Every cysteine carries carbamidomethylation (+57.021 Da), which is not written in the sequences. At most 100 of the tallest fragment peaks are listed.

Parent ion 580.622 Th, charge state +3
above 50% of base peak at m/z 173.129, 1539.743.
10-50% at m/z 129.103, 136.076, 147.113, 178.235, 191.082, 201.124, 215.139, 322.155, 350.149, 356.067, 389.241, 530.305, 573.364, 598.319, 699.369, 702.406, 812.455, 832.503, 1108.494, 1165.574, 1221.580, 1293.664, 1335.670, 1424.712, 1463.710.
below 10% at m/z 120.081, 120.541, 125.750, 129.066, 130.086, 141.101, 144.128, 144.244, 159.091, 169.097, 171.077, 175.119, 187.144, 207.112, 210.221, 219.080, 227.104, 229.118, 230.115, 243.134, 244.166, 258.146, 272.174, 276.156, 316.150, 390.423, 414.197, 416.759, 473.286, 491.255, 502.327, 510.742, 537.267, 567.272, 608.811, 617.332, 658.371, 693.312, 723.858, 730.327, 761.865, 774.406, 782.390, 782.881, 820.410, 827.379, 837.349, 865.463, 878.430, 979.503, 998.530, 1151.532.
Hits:
1. TVDMKGENYEAILEK (0.99)
Modifications: none
Theoretical neutral mass: 1738.8448 Da
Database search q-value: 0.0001
From protein: Tetratricopeptide repeat protein 14 homolog isoform X1 (LOC113501475, A0A7E5WE39)
Location: 245-259
Residues whose order the peaks leave open: T1-V2, G6-E7
Ion assignments:
- 129.10: y1-H2O
- 130.09: y1-NH3
- 136.08: Y immonium
- 147.11: y1
- 173.13: a2
- 201.12: b2
- 215.14: int LE-CO
- 243.13: int LE
- 258.15: y2-H2O
- 276.16: y2
- 316.15: b3
- 389.24: y3
- 502.33: y4
- 573.36: y5
- 702.41: y6
- 723.86: b13-H2O++
- 761.87: y13-NH3++
- 865.46: y7
- 979.50: y8
- 1165.57: y10
- 1293.66: y11
- 1424.71: y12
- 1539.74: y13

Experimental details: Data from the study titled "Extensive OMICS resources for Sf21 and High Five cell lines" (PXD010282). The study covers Spodoptera frugiperda and Trichoplusia ni. The protease here was trypsin. Note that fragments of known charge are reported as if singly charged.